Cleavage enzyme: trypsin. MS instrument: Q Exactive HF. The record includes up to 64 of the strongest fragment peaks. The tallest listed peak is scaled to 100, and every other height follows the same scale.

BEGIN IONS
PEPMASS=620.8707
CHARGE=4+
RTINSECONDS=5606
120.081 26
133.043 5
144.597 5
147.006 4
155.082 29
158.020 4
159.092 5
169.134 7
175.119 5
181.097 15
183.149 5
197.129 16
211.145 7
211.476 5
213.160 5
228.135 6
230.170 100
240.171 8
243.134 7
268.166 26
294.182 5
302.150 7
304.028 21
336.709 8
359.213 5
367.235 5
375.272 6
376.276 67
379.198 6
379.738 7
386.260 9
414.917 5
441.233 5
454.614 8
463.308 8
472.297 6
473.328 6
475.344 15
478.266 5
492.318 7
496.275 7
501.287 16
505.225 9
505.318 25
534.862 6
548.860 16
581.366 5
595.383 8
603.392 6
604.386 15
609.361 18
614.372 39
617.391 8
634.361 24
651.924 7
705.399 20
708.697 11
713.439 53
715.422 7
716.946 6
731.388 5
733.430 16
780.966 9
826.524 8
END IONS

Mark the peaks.
376.276 → y1
475.344 → y2
604.386 → y3
733.430 → y4
595.383 → y6^2+
651.924 → y7^2+
780.966 → y9^2+
155.082 → b2
268.166 → b3
367.235 → b4
496.275 → b5
609.361 → b6
294.182 → y3-17^2+
715.422 → y4-18
478.266 → b5-18
240.171 → a3
581.366 → a6
441.233 → int ELPT
230.170 → intact tag

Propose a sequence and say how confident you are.
PGIVELPTLEELK(+229.16)VEEVK(+229.16)
ID confidence: 99%

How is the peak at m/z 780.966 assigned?
The signal at m/z 780.966 is annotated y9^2+: the last 9 residues (EELKVEEVK), charge 2+.